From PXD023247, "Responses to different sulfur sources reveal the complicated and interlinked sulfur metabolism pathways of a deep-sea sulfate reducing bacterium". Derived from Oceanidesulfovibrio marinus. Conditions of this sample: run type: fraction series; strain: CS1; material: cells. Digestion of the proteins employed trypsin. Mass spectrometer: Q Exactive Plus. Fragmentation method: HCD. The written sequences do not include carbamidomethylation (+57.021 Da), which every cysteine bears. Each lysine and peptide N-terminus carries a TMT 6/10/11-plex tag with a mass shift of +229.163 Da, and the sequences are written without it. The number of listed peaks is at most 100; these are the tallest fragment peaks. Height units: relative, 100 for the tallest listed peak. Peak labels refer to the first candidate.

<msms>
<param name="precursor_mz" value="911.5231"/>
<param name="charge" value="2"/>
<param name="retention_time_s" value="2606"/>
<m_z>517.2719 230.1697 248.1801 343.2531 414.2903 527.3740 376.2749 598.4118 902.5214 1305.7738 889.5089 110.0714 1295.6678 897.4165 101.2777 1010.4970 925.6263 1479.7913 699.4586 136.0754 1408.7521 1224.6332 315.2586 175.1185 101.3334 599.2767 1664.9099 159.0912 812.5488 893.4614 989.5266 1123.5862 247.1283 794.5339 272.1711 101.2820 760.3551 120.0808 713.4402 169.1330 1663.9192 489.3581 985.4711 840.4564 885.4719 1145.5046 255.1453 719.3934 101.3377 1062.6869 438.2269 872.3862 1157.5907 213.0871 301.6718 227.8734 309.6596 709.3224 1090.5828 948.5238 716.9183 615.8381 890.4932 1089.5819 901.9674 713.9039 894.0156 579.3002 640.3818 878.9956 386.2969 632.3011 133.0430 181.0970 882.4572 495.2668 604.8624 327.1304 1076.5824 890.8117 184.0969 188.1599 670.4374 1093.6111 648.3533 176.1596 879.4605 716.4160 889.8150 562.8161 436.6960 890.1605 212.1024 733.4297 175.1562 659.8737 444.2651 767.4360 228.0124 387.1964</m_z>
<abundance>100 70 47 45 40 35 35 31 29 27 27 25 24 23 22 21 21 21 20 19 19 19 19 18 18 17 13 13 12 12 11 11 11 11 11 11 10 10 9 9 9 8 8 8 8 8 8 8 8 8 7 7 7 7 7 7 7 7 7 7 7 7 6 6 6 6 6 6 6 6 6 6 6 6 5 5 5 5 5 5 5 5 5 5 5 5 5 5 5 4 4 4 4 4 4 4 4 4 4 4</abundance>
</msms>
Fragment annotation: 110.0714 imm H, 175.1185 y1, 230.1697 tag ion, 255.1453 y2-NH3, 272.1711 y2, 315.2586 a1, 343.2531 b1, 386.2969 a2, 414.2903 b2, 517.2719 y5, 527.3740 b3, 598.4118 b4, 632.3011 y6, 699.4586 b5, 716.4160 b12-H2O++, 716.9183 b12-H2O++ 13C, 760.3551 y7, 794.5339 b6-H2O, 812.5488 b6, 897.4165 y8, 902.5214 precursor-H2O++, 925.6263 b7, 1010.4970 y9, 1062.6869 b8, 1123.5862 y10, 1224.6332 y11, 1295.6678 y12, 1305.7738 b10, 1408.7521 y13, 1479.7913 y14
Possible peptides: {"LALATILHQDGSTPR": "99%"}
Modified residues: only the fixed ones | Formula: C77[13C]4H137N22[15N]O24 | Theoretical neutral mass: 1821.0311 Da | Error: +0.3 ppm | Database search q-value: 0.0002 | Protein match: XdhC family protein (DQK91_11385, A0A6P1ZHF5) | Protein positions: 38-52 | Neutral mass: 1821.032 Da